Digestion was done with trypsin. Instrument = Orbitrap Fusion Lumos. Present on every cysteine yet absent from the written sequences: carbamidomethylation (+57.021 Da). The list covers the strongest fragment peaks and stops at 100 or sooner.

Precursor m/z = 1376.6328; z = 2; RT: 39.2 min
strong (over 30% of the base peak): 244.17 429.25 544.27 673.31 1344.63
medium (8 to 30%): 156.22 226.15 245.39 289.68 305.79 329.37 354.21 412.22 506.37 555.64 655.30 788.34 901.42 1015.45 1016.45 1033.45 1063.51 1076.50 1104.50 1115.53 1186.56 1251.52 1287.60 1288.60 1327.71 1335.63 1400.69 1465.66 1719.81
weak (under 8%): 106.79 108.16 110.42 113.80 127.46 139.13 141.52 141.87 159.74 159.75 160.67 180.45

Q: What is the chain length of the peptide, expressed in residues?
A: Length: 26 residues.

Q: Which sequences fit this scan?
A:
#1 ISTFDSGSTHAM[Oxidation]TLTAVDLDEN[Deamidated]GQPK (prob. 0.99)

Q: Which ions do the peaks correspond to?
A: 226.15 -> y2-H2O; 244.17 -> y2; 354.21 -> y3-H2O; 412.22 -> y4-NH3; 429.25 -> y4; 544.27 -> y5; 655.30 -> y6-H2O; 673.31 -> y6; 788.34 -> y7; 901.42 -> y8; 1015.45 -> b10-H2O; 1016.45 -> y9; 1033.45 -> b10; 1076.50 -> a11; 1104.50 -> b11; 1115.53 -> y10; 1186.56 -> y11; 1251.52 -> b12; 1287.60 -> y12; 1288.60 -> y12 isotope; 1344.63 -> prec-CH4SO 2+; 1400.69 -> y13; 1465.66 -> b14; 1719.81 -> y16

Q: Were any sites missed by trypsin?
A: It has none.

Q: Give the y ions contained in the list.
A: y2, y4, y5, y6, y7, y8, y9, y10, y11, y12, y13 and y16.

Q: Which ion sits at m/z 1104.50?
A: Peak at m/z 1104.50, assigned b11: the first 11 residues (ISTFDSGSTHA), charge 1+.

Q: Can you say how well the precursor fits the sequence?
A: Theoretical m/z 1376.6345; mass error -1.3 ppm.